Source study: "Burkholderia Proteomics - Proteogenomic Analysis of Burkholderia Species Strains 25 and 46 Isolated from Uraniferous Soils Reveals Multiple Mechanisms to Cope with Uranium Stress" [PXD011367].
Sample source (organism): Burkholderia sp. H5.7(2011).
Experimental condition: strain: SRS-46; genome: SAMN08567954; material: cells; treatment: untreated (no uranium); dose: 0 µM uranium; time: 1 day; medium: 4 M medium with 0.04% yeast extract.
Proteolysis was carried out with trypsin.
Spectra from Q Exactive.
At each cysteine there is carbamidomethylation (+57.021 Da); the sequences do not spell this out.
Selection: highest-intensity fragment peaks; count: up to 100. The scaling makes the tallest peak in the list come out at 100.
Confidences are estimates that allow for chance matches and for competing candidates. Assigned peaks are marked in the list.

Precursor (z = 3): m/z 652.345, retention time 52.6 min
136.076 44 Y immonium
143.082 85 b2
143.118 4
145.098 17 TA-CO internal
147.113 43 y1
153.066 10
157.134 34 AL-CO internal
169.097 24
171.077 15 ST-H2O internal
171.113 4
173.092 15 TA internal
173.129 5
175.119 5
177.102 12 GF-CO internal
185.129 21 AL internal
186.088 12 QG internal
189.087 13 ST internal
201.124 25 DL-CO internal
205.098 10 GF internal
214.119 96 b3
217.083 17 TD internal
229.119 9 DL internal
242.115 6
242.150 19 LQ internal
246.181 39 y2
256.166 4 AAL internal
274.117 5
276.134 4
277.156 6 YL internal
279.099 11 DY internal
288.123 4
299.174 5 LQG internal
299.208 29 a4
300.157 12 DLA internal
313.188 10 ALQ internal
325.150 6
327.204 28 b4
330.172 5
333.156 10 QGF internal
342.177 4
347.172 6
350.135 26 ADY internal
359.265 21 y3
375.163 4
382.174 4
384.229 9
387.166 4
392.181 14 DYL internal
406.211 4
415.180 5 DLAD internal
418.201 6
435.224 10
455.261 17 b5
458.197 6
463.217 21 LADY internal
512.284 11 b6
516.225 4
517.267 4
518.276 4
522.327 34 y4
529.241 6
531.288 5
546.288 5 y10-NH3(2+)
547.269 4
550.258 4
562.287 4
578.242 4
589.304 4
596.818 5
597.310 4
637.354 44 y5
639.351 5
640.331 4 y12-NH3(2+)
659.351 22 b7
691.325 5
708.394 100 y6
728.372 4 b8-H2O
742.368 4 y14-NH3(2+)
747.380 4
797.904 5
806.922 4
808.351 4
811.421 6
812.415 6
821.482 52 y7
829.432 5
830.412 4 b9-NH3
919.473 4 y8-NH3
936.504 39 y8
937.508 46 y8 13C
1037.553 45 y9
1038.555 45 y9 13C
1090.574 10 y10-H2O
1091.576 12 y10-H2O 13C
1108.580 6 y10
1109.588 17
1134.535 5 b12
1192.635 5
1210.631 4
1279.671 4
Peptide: AAALQGFSTATDLADYLVK
Assignment confidence: very strong
Alternatives: nothing close
Chemical formula: C88H139N21O29 | Calculated monoisotopic mass: 1954.0048 Da | Bonds covered: 16 of 18